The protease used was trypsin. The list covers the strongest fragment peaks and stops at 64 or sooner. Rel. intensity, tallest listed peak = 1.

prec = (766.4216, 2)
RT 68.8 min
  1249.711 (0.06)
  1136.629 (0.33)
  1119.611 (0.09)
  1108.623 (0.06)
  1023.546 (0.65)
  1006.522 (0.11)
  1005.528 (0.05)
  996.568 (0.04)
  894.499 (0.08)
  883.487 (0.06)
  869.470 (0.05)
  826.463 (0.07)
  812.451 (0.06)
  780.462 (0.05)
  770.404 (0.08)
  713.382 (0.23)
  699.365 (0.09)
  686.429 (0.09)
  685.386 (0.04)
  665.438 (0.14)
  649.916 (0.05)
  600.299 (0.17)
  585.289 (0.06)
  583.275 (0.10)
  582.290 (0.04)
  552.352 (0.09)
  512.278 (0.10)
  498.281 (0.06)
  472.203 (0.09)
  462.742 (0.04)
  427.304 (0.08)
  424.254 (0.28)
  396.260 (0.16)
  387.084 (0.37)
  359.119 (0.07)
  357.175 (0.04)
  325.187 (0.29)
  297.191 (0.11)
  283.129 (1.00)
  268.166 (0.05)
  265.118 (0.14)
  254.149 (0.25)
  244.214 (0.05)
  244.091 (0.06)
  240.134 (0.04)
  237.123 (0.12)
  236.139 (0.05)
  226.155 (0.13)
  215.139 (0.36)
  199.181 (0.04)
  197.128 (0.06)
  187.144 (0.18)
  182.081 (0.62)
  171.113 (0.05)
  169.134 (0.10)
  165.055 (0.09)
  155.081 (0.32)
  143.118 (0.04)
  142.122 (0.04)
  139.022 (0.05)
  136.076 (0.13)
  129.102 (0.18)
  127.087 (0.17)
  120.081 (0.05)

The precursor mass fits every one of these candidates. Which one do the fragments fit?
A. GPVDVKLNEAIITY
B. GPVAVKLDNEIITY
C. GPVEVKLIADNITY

B (GPVAVKLDNEIITY).

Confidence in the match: confident, 99%
Marked peaks:
a2 127.087
immonium Y 136.076
int VA-CO 143.118
b2 155.081
int PV-CO 169.134
int VA 171.113
y1 182.081
int IT-CO 187.144
int PV 197.128
int IT 215.139
a3 226.155
b3-H2O 236.139
int NE 244.091
b3 254.149
y2-H2O 265.118
int PVA 268.166
y2 283.129
a4 297.191
b4 325.187
int NEI 357.175
int DNE 359.119
a5 396.260
b5 424.254
int LDNE 472.203
b10(2+) 512.278
b6 552.352
b7 665.438
b8 780.462
b9 894.499
b10-H2O 1005.528
b10-NH3 1006.522
b10 1023.546
b11-NH3 1119.611
b11 1136.629
b12 1249.711